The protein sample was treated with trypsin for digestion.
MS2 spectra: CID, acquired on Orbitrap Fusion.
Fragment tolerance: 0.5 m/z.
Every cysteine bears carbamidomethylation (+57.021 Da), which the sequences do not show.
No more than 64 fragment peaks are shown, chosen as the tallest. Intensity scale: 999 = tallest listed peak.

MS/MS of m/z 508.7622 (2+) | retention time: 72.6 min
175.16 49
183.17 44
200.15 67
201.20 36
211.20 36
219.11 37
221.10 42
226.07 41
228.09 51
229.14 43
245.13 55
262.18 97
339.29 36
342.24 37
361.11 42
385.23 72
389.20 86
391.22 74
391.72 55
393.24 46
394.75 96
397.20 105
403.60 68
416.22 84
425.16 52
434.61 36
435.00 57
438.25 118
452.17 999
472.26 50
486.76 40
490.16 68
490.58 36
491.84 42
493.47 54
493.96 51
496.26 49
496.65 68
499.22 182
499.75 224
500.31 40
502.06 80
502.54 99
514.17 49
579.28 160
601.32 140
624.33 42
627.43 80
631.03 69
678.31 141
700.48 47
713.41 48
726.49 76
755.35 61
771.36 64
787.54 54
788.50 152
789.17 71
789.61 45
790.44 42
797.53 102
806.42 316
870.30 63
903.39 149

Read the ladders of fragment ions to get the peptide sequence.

Charge 2+ and m/z 508.7622 put the neutral mass of the precursor at 1015.510 Da.

y ladder (C-terminus first), start = water + proton (19.018):
y2 262.18: +243.16 = a gap consistent with D + K/Q, or E + N, or G + W, or R + S
y3 393.24: +131.06 = M
y4 579.28: +186.04 = W
y5 678.31: +99.03 = V
y6 806.42: +128.11 = K/Q
y7 903.39: +96.97 = P
Taking the last y ion from MH+ leaves 113.13 = L/I

In the b series, reading runs from the N-terminus and begins at a proton (1.007):
b2 211.20: +210.19 = a gap consistent with L/I + P
b3 339.29: +128.09 = K/Q
b4 438.25: +98.96 = V
b5 624.33: +186.08 = W
b6 755.35: +131.02 = M
From the last b ion to the whole peptide (MH+, less water): 243.16 = a gap consistent with D + K/Q, or E + N, or G + W, or R + S

So far the sequence reads LP(K/Q)VWM[243.16 Da], with masses in place of the unread parts. I and L are not distinguished.

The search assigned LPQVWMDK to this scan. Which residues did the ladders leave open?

243.16 = DK (calculated 243.122)
The peptide's calculated mass is 1015.516 Da.

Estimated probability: 99%
Fragment ions: 262.18 = y2, 393.24 = y3, 579.28 = y4, 678.31 = y5, 806.42 = y6, 903.39 = y7, 452.17 = y7++, 211.20 = b2, 339.29 = b3, 438.25 = b4, 624.33 = b5, 755.35 = b6, 245.13 = y2-NH3, 394.75 = y6-H2O++, 183.17 = a2, 499.75 = precursor-H2O++